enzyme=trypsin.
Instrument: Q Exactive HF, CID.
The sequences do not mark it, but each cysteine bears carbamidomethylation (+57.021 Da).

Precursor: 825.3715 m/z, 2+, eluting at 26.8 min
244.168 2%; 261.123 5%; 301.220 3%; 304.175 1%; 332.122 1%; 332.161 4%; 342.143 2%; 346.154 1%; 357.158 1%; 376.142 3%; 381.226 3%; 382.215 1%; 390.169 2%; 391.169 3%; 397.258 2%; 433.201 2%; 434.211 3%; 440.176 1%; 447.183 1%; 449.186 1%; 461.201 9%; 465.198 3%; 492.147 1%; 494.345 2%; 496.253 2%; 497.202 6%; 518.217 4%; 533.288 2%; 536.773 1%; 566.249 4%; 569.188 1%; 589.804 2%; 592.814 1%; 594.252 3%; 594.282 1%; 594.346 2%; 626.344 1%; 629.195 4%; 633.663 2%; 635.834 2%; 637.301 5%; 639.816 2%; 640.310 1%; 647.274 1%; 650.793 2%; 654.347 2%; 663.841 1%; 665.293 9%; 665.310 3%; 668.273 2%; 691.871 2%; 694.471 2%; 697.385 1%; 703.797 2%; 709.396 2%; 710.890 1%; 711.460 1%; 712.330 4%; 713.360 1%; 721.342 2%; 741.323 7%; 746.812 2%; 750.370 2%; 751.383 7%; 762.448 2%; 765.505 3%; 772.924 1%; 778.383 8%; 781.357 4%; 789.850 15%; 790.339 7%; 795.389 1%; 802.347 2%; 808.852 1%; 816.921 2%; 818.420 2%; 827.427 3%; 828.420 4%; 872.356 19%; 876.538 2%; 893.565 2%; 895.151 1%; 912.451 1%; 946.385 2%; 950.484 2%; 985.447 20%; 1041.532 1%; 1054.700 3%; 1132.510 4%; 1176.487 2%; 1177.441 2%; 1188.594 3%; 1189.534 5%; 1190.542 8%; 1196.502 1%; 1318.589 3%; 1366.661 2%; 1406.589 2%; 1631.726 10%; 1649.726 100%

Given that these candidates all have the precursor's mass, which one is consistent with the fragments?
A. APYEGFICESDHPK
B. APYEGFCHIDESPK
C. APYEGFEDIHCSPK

Pick A, APYEGFICESDHPK.

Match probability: 99%
Peaks accounted for:
y2: 244.168
y3: 381.226
y4: 496.253
y6: 712.330
y7: 872.356
y8: 985.447
y9: 1132.510
y10: 1189.534
y11: 1318.589
y12++: 741.323
y13++: 789.850
b3: 332.161
b4: 461.201
b5: 518.217
b6: 665.293
b7: 778.383
b12: 1406.589
b12++: 703.797
y5-NH3: 566.249
y11-H2O++: 650.793
b6-H2O: 647.274
a6: 637.301
p: 1649.726
PYE internal: 390.169
YEGF internal: 497.202
y10 13C: 1190.542